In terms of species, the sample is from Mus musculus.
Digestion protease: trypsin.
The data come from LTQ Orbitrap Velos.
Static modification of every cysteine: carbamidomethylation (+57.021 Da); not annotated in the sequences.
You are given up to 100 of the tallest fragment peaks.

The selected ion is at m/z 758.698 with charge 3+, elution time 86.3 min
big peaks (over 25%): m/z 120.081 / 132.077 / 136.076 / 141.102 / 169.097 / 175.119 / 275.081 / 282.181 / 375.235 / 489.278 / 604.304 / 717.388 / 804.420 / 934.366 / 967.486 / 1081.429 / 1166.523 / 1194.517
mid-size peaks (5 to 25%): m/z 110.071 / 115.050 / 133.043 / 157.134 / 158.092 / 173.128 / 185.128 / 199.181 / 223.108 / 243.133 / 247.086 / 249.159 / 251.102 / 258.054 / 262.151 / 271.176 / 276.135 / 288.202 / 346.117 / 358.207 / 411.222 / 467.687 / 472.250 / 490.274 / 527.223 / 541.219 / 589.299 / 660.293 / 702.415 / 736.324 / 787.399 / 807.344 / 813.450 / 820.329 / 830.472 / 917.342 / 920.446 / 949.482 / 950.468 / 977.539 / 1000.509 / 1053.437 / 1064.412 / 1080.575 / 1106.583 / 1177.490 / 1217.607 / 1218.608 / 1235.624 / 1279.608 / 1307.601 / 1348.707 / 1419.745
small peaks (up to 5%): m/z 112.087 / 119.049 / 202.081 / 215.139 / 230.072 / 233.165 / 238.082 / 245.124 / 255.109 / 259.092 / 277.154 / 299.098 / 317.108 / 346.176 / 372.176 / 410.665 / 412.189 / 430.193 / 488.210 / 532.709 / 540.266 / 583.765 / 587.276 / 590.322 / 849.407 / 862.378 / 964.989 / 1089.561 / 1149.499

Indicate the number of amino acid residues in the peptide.
The peptide is 19 residues long.

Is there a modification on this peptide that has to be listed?
Yes. Modification(s): deamidation on N15.

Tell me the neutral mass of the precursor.
First m/z − 1.00728, then × 3: 2273.072 Da.

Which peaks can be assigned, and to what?
m/z 967.486: y8
m/z 136.076: Imm-Y
m/z 804.420: y7
m/z 489.278: y4
m/z 934.366: b8
m/z 120.081: Imm-F
m/z 175.119: y1
m/z 1081.429: b9
m/z 375.235: y3
m/z 1194.517: b10
m/z 1166.523: a10
m/z 604.304: y5
m/z 275.081: b2
m/z 717.388: y6
m/z 1080.575: y9
m/z 467.687: b8²⁺
m/z 158.092: y1-NH3
m/z 1279.608: a11
m/z 917.342: b8-NH3
m/z 472.250: y4-NH3
m/z 346.117: b3
m/z 249.159: int IY-CO
m/z 1000.509: y17²⁺
m/z 223.108: int YS-CO
m/z 251.102: int YS
m/z 1307.601: b11
m/z 247.086: a2
m/z 133.043: Imm-C(cam)
m/z 288.202: y2
m/z 1053.437: a9
m/z 1064.412: b9-NH3
m/z 258.054: b2-NH3
m/z 271.176: y2-NH3
m/z 358.207: y3-NH3
m/z 787.399: y7-NH3
m/z 541.219: b9²⁺
m/z 1177.490: b10-NH3
m/z 488.210: int SRED
m/z 587.276: y5-NH3
m/z 277.154: int IY
m/z 202.081: int NS
m/z 964.989: y16²⁺
m/z 112.087: Imm-R-NH3
m/z 317.108: int N[+0.9840]NS
m/z 299.098: int N[+0.9840]NS-H2O
m/z 430.193: int SLN[+0.9840]N
m/z 532.709: b9-NH3²⁺

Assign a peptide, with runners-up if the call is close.
#1 NCATSREDFLIYSLN[+0.9840]NSLR [0.95]

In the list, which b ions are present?
b2, b3, b8, b9, b10 and b11.

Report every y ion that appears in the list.
y1, y2, y3, y4, y5, y6, y7, y8, y9, y16 and y17.

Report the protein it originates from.
Low-density lipoprotein receptor-related protein 2 (Lrp2, A2ARV4), residues 2382 to 2400.

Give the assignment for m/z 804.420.
Ion y7 is the peak at m/z 804.420: the last 7 residues (SLNNSLR), charge 1+.